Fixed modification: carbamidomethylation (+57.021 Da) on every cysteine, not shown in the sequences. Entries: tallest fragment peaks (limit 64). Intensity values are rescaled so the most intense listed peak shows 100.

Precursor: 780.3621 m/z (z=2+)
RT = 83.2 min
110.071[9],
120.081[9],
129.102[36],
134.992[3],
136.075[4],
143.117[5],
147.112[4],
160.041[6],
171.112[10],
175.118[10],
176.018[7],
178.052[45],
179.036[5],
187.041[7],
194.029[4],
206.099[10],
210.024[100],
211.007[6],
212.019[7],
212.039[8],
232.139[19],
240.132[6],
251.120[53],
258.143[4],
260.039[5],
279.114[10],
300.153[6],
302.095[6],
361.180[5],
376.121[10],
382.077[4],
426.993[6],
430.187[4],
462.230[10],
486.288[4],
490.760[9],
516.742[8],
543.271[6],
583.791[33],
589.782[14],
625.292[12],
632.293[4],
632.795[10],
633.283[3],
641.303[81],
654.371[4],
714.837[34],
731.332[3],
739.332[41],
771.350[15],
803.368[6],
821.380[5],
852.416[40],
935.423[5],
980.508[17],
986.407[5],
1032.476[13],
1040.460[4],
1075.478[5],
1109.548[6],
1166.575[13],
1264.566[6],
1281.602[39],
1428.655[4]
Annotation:
mz,ion
175.118,y1 +R
232.139,y2 +G
361.180,y3 +E
462.230,y4 +T
625.292,y5 +Y
739.332,y6 +N
852.416,y7 +I
980.508,y8 +K
490.760,y8(2+)
1109.548,y9 +E
1166.575,y10 +G
583.791,y10(2+)
1281.602,y11 +N[Deamidated]
641.303,y11(2+)
1428.655,y12 +F
714.837,y12(2+)
279.114,b2 +MF
821.380,b7
935.423,b8 +N
1264.566,y11-NH3
632.293,y11-H2O(2+)
632.795,y11-NH3(2+)
803.368,b7-H2O
251.120,a2
771.350,parent-H2O(2+)
240.132,int(EK-H2O)
258.143,int(EK)
302.095,int(N[Deamidated]GE)
430.187,int(N[Deamidated]GEK)
120.081,immonium F
136.075,immonium Y
Peptide call: MFN[Deamidated]GEKINYTEGR, probability 0.99
Formula: C67H102N18O23S
Monoisotopic mass: 1558.7086 Da
Mass error: +0.7 ppm
Explained intensity: 58%
Bond coverage: 12 of 12
Source protein: Glucose-6-phosphate isomerase (GPI, P06744)
Location: 84-96
Residues the ladder does not order: none

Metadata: The study covers Homo sapiens and Mus musculus. Digest: trypsin. The instrument in this experiment was Q Exactive.